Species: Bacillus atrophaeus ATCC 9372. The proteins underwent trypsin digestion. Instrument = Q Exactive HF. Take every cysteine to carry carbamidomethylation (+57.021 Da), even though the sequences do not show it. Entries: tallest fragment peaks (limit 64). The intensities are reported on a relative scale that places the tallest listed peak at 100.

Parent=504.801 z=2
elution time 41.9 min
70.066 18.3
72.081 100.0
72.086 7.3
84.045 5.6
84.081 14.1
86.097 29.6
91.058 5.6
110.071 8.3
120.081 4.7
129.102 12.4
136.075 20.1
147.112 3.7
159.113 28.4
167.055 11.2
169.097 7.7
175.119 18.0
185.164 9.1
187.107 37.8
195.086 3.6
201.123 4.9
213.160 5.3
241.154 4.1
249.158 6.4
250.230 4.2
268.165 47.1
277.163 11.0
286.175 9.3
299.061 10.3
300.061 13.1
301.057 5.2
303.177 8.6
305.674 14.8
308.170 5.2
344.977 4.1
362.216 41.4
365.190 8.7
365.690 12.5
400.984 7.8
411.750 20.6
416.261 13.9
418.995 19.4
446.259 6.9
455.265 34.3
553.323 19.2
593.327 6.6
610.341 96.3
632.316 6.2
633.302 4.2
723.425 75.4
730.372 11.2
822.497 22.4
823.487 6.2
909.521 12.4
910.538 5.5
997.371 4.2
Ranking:
* VSVLGHIQR: 99%
Modified residues: none; Formula: C44H77N15O12; Theoretical neutral mass: 1007.5876 Da; Matched intensity: 74%; Cleavages seen: 8 of 8; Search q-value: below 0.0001; Neutral mass: 1007.587 Da
Interpreted peaks: 72.081 imm(V) | 84.045 imm(Q-NH3) | 86.097 imm(L/I) | 110.071 imm(H) | 159.113 a2 | 169.097 b2-H2O | 175.119 y1 | 185.164 int(VL-CO) | 187.107 b2 | 195.086 int(GH) | 213.160 int(VL) | 268.165 b3-H2O | 277.163 y4^2 | 286.175 b3 | 303.177 y2 | 305.674 y5^2 | 308.170 int(LGH) | 362.216 y6^2 | 411.750 y7^2 | 416.261 y3 | 446.259 y8-H2O^2 | 455.265 y8^2 | 553.323 y4 | 610.341 y5 | 723.425 y6 | 822.497 y7 | 909.521 y8